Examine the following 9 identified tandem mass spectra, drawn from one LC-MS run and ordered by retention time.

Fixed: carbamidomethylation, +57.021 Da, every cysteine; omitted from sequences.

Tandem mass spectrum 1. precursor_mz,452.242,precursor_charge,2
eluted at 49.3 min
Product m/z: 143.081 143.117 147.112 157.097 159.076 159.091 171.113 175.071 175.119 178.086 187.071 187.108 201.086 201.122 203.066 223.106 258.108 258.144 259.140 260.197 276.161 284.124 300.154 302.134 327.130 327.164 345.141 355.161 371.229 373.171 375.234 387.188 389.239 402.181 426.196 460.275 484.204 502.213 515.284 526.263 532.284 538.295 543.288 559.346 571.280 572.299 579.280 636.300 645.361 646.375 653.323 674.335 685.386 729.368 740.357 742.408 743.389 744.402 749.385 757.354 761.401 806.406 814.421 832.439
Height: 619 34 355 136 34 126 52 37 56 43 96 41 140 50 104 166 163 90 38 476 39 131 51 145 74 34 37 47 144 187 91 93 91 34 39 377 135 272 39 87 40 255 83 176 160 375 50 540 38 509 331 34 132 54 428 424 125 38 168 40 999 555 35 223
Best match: AADSVAEIK
Probability correct: 99%
Could also be: none found
Elemental formula: C38H66N10O15 | Bond coverage: 8 of 8 | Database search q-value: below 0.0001 | Source protein: Fimbrial assembly protein (B9G79_14195, A0A1Z3NB10) | Neutral mass: 902.469 Da
Annotated peaks: y7 = 761.40, b2 = 143.08, y6 = 646.38, y2 = 260.20, y4 = 460.28, y1 = 147.11, y8 = 832.44, internal ADSV = 373.17, y5 = 559.35, b3 = 258.11, internal DSV = 302.13, y3-H2O = 371.23, internal AE = 201.09, internal DSV-H2O = 284.12, y7-H2O = 743.39, internal DS = 203.07, internal AD = 187.07, internal SVAE = 387.19, y3 = 389.24, internal SVA = 258.14, b4-H2O = 327.13, internal VA = 171.11, internal VAE = 300.15, internal SV = 187.11, b5-H2O = 426.20, b4 = 345.14, internal DS-CO = 175.07, y8-H2O = 814.42, internal VA-CO = 143.12, internal AD-CO = 159.08
Another precursor seems to contribute: YSDYVTR [z=2] - y1 = 175.12, y3 = 375.23, y4 = 538.30, y5 = 653.32, y6 = 740.36

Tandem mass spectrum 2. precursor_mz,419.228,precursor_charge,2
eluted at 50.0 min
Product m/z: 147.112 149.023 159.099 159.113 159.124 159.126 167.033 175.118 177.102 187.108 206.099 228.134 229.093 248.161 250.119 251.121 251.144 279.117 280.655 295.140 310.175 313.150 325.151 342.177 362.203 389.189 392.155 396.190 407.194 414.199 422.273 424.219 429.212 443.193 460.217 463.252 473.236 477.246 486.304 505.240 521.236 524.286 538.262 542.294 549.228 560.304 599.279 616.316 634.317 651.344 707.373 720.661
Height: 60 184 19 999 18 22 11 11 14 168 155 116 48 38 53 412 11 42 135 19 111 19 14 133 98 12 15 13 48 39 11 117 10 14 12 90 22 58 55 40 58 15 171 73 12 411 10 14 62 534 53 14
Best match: SVLNNYK
Probability correct: 98%
Could also be: none found
Elemental formula: C37H60N10O12 | Bond coverage: 5 of 6 | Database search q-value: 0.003 | Source protein: Thioesterase (B9G79_03845, A0A1Z3N5K9) | Neutral mass: 836.441 Da
Annotated peaks: a2 = 159.11, y5 = 651.34, y4 = 538.26, b2 = 187.11, internal LNN = 342.18, y3 = 424.22, internal LN = 228.13, y2 = 310.18, y5-NH3 = 634.32, y1 = 147.11, y4-NH3 = 521.24, internal NN = 229.09, y3-NH3 = 407.19, internal LNNY = 505.24, internal NNY = 392.16
Another precursor seems to contribute: MFPTNTK [z=2] - y2 = 248.16, b2 = 279.12, y3 = 362.20, y4 = 463.25, y5 = 560.30, y6 = 707.37

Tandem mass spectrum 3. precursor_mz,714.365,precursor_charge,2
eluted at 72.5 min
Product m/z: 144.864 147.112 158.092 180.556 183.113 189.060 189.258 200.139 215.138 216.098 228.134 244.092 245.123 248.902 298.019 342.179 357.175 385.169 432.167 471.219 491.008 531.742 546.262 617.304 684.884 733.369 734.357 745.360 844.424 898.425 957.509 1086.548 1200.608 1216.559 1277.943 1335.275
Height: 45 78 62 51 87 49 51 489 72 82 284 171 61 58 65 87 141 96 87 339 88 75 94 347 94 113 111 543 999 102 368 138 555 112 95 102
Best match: NLNEIVQANQER
Probability correct: 99%
Could also be: none found
Elemental formula: C58H98N20O22 | Bond coverage: 7 of 11 | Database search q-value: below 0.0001 | Source protein: Methyl-accepting chemotaxis protein (Bd3092, Q6MIQ9) | Neutral mass: 1426.715 Da
Annotated peaks: y7 = 844.42, y10 = 1200.61, y6 = 745.36, a2 = 200.14, y8 = 957.51, y5 = 617.30, b4 = 471.22, b2 = 228.13, internal NE = 244.09, internal LNE = 357.18, y9 = 1086.55, y4 = 546.26, b3 = 342.18, internal NE-CO = 216.10, y1-NH3 = 158.09

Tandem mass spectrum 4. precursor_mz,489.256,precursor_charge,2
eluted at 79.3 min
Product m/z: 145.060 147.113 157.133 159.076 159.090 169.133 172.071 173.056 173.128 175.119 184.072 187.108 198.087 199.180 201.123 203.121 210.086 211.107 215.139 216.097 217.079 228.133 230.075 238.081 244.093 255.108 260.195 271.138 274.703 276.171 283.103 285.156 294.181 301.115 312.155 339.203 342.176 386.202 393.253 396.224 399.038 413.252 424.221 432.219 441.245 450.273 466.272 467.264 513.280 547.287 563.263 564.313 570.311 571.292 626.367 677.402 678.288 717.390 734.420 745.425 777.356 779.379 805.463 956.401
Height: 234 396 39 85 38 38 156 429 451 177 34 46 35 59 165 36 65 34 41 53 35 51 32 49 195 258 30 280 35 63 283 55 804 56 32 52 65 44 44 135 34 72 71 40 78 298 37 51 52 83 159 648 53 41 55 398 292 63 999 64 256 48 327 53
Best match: GDAGLNGVFK
Probability correct: 99%
Could also be: none found
Elemental formula: C43H68N12O14 | Bond coverage: 8 of 9 | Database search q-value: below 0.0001 | Source protein: DNA-directed RNA polymerase subunit beta (rpoB, Q6MJ09) | Neutral mass: 976.497 Da
Annotated peaks: y7 = 734.42, y2 = 294.18, y5 = 564.31, b2 = 173.06, y6 = 677.40, y1 = 147.11, y8 = 805.46, y4 = 450.27, b4-H2O = 283.10, internal NGV = 271.14, a2 = 145.06, b3 = 244.09, internal NG = 172.07, y5-NH3 = 547.29, internal GLNG = 342.18, y7-NH3 = 717.39, y2-H2O = 276.17, b4 = 301.12, internal GLN = 285.16, a3 = 216.10, y6++ = 339.20, internal LN = 228.13, y3 = 393.25

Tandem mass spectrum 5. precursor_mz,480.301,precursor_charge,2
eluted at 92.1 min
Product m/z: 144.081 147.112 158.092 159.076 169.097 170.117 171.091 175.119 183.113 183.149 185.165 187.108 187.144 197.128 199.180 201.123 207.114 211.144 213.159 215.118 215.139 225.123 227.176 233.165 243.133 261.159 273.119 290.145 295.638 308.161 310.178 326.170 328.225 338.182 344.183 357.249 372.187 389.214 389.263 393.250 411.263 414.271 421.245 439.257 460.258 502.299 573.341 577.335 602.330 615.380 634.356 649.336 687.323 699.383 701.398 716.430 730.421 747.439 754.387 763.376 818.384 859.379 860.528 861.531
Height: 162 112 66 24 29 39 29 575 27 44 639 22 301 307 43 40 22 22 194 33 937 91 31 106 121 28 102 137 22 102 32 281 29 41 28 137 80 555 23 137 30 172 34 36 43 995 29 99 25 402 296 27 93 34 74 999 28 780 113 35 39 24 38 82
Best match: VILGYGPIK
Probability correct: 99%
Could also be: none found
Elemental formula: C47H78N10O11 | Bond coverage: 7 of 8 | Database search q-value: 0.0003 | Source protein: Uncharacterized protein (B9G79_05660, A0A1Z3N6I4) | Neutral mass: 958.587 Da
Annotated peaks: y7 = 747.44, a2 = 185.17, y6 = 634.36, b2 = 213.16, y4 = 414.27, y3 = 357.25, y1 = 147.11, y5 = 577.34, y8 = 860.53

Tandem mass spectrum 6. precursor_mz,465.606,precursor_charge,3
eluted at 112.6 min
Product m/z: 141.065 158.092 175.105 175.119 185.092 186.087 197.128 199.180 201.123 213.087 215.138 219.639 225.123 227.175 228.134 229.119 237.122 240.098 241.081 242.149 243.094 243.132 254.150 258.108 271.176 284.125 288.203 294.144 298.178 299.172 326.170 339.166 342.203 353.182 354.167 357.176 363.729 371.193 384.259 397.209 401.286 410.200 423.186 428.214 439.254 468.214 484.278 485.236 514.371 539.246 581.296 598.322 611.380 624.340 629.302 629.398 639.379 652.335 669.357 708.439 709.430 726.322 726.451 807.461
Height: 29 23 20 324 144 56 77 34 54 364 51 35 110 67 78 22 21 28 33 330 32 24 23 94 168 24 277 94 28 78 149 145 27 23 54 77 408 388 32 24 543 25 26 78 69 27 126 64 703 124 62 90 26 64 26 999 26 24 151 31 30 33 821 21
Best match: LQELNAPDIIIR
Probability correct: 99%
Could also be: none found
Elemental formula: C62H107N17O19 | Bond coverage: 10 of 11 | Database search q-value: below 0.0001 | Source protein: DNA-directed RNA polymerase subunit beta' (rpoC, Q6MJ10) | Neutral mass: 1393.796 Da
Annotated peaks: y5 = 629.40, y6 = 726.45, y4 = 514.37, y3 = 401.29, y6++ = 363.73, b3 = 371.19, internal PD = 213.09, b2 = 242.15, y1 = 175.12, y2 = 288.20, y2-NH3 = 271.18, b6 = 669.36, internal PDI = 326.17, internal ELN-H2O = 339.17, internal PD-CO = 185.09, b4 = 484.28, b2-NH3 = 225.12, internal QE = 258.11, b5 = 598.32, internal LNA = 299.17, internal LN = 228.13, internal ELNA = 428.21, internal ELN = 357.18, internal PDII = 439.25, internal II = 227.18, internal QELN = 485.24, b5-NH3 = 581.30, internal NA = 186.09, b3-NH3 = 354.17, internal DI-CO = 201.12, internal EL-CO = 215.14, internal II-CO = 199.18, y3-NH3 = 384.26, y6-H2O = 708.44, y6-NH3 = 709.43, internal QE-H2O = 240.10, internal DII = 342.20, b6-NH3 = 652.34, internal EL = 243.13, internal APD = 284.13, internal APDI = 397.21, y1-NH3 = 158.09, b3-H2O = 353.18, internal DI = 229.12

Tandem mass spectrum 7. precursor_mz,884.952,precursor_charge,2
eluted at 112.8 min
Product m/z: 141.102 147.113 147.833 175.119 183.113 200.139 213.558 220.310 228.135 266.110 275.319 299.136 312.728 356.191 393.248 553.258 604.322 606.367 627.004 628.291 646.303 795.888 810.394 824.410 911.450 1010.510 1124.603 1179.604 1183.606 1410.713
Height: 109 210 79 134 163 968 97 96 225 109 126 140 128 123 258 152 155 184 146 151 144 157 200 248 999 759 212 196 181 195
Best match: ISASASEIVSGTLQDYK
Probability correct: 90%
Could also be: none found
Elemental formula: C76H125N19O29 | Bond coverage: 7 of 16 | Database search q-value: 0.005 | Neutral mass: 1767.889 Da
Annotated peaks: y8 = 911.45, y9 = 1010.51, y7 = 824.41, y1 = 147.11, y13 = 1410.71, b2-H2O = 183.11, y4 = 553.26, b7-H2O = 628.29, b7 = 646.30

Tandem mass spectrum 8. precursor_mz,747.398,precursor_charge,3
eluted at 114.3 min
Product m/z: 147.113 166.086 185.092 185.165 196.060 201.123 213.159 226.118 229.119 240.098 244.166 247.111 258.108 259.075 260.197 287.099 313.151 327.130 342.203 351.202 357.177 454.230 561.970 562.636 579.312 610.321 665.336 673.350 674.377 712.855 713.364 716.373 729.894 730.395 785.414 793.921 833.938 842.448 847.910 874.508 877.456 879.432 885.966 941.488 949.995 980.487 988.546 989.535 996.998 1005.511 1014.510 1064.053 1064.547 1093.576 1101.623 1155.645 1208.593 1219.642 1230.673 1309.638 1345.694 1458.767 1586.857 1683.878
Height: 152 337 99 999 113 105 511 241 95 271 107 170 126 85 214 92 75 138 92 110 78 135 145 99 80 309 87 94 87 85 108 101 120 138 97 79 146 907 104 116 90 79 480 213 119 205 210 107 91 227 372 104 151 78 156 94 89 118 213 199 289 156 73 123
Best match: IVEQSPQLDELNSLREEIK
Probability correct: 99%
Could also be: none found
Elemental formula: C96H162N26O35 | Bond coverage: 15 of 18 | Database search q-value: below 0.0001 | Source protein: Methyl-accepting chemotaxis protein (mcpA, Q6MJE7) | Neutral mass: 2239.172 Da
Annotated peaks: a2 = 185.17, y14++ = 842.45, b2 = 213.16, y15++ = 885.97, y17++ = 1014.51, y11 = 1345.69, internal EQ-H2O = 240.10, internal PQ = 226.12, y17-H2O++ = 1005.51, y2 = 260.20, y10 = 1230.67, y16-NH3++ = 941.49, y8 = 988.55, y12 = 1458.77, y9 = 1101.62, y1 = 147.11, y18++ iso1 = 1064.55, y14-NH3++ = 833.94, y12++ iso1 = 730.40, internal PQLD = 454.23, internal EQ = 258.11, y14 = 1683.88, y12++ = 729.89, y16++ = 950.00, y7 = 874.51, internal SL = 201.12, y18++ = 1064.05, internal SP = 185.09, y13-NH3++ = 785.41, internal VE = 229.12, y11++ = 673.35, b3 = 342.20, y15-NH3++ = 877.46, y5 = 674.38, y13++ = 793.92, internal VEQ = 357.18, internal QSP = 313.15

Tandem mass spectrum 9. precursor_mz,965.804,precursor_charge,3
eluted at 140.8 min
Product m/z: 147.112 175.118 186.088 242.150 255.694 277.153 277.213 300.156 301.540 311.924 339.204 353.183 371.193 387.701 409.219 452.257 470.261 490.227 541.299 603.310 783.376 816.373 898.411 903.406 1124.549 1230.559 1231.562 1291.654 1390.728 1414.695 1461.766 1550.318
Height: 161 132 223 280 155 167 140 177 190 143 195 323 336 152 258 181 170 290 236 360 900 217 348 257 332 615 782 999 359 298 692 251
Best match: YLGYTSMPVAEVGLALGFQDPNYFSR
Probability correct: 90%
Could also be: none found
Elemental formula: C134H195N31O39S | Bond coverage: 8 of 25 | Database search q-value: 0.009 | Source protein: Putative transcriptional regulator (pobR, Q6MJ67) | Neutral mass: 2894.390 Da
Annotated peaks: y6 = 783.38, y10 iso1 = 1231.56, y10 = 1230.56, y7 = 898.41, y12 = 1414.70, internal GLA = 242.15, y3 = 409.22, b7 = 816.37, internal VAE = 300.16, b2 = 277.15, y1 = 175.12

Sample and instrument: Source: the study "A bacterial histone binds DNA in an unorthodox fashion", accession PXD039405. Whole cell extracts or sucrose-gradient fractions digested with LysC/trypsin (iST PreOmics kit); nano-LC C18 with DMSO/formic acid gradients; data-dependent positive mode on Q Exactive (HCD) or LTQ Orbitrap Velos (CID); MaxQuant label-free quantification. Sample details: organism: Bdellovibrio bacteriovorus; material: cells; extract: whole cell extract; method: Q Exactive, HCD, 120 min gradient. The protease here was trypsin. The fragments were produced by HCD.